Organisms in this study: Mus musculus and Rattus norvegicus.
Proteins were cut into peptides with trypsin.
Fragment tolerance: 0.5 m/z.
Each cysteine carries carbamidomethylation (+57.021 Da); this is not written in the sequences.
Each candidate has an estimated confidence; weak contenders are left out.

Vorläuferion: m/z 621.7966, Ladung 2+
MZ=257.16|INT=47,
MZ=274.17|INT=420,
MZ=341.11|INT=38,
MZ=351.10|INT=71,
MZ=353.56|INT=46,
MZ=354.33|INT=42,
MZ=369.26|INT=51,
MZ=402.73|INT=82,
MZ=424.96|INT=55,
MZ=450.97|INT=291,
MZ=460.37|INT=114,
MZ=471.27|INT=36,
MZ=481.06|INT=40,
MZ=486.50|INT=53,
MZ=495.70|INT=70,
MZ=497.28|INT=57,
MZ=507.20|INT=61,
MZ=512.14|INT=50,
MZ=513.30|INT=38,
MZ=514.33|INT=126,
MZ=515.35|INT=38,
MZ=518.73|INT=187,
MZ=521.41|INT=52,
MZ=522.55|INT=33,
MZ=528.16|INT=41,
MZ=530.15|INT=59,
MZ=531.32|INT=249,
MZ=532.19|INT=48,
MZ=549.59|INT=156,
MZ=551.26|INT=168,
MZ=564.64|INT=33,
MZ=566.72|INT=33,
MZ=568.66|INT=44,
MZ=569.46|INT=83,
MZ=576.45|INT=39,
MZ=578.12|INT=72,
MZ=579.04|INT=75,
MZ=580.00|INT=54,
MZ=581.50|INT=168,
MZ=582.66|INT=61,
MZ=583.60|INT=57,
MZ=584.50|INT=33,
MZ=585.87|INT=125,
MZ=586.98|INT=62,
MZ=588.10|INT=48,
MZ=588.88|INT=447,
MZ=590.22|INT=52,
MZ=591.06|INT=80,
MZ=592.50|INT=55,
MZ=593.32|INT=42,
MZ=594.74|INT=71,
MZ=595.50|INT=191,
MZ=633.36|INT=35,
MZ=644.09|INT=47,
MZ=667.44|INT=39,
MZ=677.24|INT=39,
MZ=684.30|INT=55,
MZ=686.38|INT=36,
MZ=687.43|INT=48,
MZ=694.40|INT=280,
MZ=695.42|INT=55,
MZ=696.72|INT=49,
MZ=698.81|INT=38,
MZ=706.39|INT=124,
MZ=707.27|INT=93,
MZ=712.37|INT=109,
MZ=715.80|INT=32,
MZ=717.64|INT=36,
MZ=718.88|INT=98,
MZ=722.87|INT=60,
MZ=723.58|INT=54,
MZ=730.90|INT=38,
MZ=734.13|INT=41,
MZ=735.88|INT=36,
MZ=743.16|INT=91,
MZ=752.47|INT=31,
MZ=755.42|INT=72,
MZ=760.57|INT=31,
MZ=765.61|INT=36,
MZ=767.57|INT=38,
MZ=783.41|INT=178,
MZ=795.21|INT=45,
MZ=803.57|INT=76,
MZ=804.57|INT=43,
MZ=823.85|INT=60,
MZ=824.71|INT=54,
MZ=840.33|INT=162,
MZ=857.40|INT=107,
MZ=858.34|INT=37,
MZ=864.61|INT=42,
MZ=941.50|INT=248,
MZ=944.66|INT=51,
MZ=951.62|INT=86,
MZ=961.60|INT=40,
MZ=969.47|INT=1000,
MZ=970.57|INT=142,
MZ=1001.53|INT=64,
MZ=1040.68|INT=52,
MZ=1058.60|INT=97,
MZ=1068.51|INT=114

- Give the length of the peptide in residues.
  It contains 11 residues.

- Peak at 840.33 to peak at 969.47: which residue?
  Observed 129.14, residue mass 129.04, matched to glutamate (E).

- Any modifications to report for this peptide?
  Yep: formylation on the N-terminus.

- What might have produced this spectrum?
  (fo)-RGGSYYAGEVR
Confidence: 0.85

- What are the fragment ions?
  - 274.17: y2
- 369.26: b4-NH3
- 460.37: y4
- 514.33: y5-NH3
- 515.35: y5-NH3 isotope
- 531.32: y5 or b5-H2O
- 694.40: y6
- 712.37: b6
- 783.41: b7
- 840.33: b8
- 857.40: y7
- 858.34: y7 isotope
- 941.50: a9
- 969.47: b9
- 970.57: b9 isotope
- 1001.53: y9
- 1058.60: y10
- 1068.51: b10

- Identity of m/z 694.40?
  The identity of the m/z 694.40 peak is y6: the last 6 residues (YAGEVR), charge 1+.

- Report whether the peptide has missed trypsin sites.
  Total missed: 1 (after R1).

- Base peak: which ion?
  That's b9 at m/z 969.47, in other words the first 9 residues (RGGSYYAGE), charge 1+.

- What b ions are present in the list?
  b6, b7, b8, b9 and b10.